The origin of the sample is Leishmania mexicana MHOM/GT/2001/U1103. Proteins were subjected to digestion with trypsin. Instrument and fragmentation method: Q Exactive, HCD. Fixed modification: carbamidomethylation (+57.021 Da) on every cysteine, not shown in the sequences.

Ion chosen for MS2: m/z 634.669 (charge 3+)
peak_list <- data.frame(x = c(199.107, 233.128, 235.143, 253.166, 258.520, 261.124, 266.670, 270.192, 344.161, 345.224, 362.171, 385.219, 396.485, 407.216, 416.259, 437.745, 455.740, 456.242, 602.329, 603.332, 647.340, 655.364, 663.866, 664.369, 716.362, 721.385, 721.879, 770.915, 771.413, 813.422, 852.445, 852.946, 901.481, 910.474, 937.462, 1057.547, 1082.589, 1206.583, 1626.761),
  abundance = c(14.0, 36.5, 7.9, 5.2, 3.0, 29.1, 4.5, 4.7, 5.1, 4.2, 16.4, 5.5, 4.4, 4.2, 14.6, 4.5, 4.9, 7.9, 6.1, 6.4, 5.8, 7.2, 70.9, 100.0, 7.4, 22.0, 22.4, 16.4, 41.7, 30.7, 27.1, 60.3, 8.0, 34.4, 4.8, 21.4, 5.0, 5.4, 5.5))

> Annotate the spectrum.
199.107 → b2
233.128 → internal-PY-28
261.124 → internal-PY
270.192 → internal-LR
344.161 → b3-18
345.224 → y3
362.171 → b3
385.219 → internal-DLR
407.216 → y8(2+)
416.259 → y4
455.740 → y9(2+)
602.329 → y6
663.866 → y12(2+)
664.369 → y12(2+) isotope
716.362 → y7
721.385 → y13(2+)
770.915 → y14(2+)
813.422 → y8
852.445 → y15(2+)
910.474 → y9
1057.547 → y10

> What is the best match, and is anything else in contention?
TPYVDLRFPPNGEAVAR
Confidence: very high, 99%
Other candidates: -

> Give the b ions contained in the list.
b2 and b3.

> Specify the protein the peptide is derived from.
Calpain catalytic domain-containing protein (LmxM_30_0440_1, E8NHG6), residues 213 to 229.

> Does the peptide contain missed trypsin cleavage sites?
1 missed: after R7.

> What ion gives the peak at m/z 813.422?
The ion observed at m/z 813.422 is y8. It represents the last 8 residues (PNGEAVAR), charge 1+.